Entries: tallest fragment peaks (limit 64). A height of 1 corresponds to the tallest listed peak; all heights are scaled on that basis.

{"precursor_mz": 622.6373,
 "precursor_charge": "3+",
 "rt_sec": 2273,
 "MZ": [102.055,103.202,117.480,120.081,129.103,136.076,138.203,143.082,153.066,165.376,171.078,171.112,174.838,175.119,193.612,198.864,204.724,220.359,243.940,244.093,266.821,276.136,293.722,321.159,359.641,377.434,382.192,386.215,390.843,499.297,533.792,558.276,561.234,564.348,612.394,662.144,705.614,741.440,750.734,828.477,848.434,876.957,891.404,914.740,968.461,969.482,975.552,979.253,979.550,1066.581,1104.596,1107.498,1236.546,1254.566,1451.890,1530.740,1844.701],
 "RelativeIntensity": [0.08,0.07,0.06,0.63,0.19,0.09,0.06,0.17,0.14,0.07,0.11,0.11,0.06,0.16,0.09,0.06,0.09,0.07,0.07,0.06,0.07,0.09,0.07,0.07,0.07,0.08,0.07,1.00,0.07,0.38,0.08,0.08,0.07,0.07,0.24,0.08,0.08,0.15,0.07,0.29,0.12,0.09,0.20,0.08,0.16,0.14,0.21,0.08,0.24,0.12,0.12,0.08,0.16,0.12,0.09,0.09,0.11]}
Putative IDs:
1) [+42.0106]-AGGENYKEFSELLPNR (0.90)
Modified residues: acetylation on the N-terminus
Elemental formula: C82H124N22O28
Intensity explained: 55%
Protein match: Thyroglobulin (TG, P01266)
Protein's organism: Homo sapiens
Observed mass: 1864.890 Da
Ion assignments: 102.06 is E immonium, 120.08 is F immonium, 136.08 is Y immonium, 143.08 is a2, 153.07 is b2-H2O, 171.08 is b2, 175.12 is y1, 193.61 is y3^2, 244.09 is internal-EN, 386.22 is y3, 499.30 is y4, 612.39 is y5, 741.44 is y6, 828.48 is y7, 848.43 is y14^2, 891.40 is b8, 1104.60 is y9, 1107.50 is b10-H2O, 1236.55 is b11-H2O

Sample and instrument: The biological material was derived from Homo sapiens. The proteins were cleaved with trypsin. Fragmentation technique: HCD.